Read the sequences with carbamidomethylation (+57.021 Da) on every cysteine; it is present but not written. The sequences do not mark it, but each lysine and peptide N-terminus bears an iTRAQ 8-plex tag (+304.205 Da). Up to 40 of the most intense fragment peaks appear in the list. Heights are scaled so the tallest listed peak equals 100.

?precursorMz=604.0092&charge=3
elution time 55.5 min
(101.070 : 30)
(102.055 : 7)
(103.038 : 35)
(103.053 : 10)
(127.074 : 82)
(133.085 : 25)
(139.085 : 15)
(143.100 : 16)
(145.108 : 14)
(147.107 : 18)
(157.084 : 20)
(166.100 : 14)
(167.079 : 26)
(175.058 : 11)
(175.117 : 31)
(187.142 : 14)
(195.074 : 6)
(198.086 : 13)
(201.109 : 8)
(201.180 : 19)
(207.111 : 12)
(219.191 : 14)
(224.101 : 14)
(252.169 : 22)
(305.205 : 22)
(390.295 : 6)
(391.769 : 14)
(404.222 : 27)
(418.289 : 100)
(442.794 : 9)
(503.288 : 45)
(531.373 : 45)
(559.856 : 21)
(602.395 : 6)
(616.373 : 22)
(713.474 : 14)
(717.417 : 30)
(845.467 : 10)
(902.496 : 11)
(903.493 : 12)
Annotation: y1 = 175.117, y3 = 404.222, y4 = 503.288, y5 = 616.373, y6 = 717.417, y7 = 845.467, y8 = 902.496, b1 = 418.289, b2 = 531.373, b4-H3PO4 = 713.474, a1 = 390.295, imm Q = 101.070, y8 13C = 903.493
Call: IILS(+79.97)PGQTIVTQR - almost certain
Mods: phosphorylation on S4 | Elemental formula: C70[13C]7H137N21[15N]O25P | Calculated monoisotopic mass: 1809.0068 Da | Intensity explained: 44% | Protein: Nucleosome-remodeling factor subunit NURF301 (E(bx), Q9W0T1) | Taxon: Drosophila melanogaster | Residues whose order the peaks leave open: L3-P5, T11-Q12

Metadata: Sampled organism(s): Drosophila melanogaster. The sample was digested using trypsin. These are HCD spectra acquired on Q Exactive HF.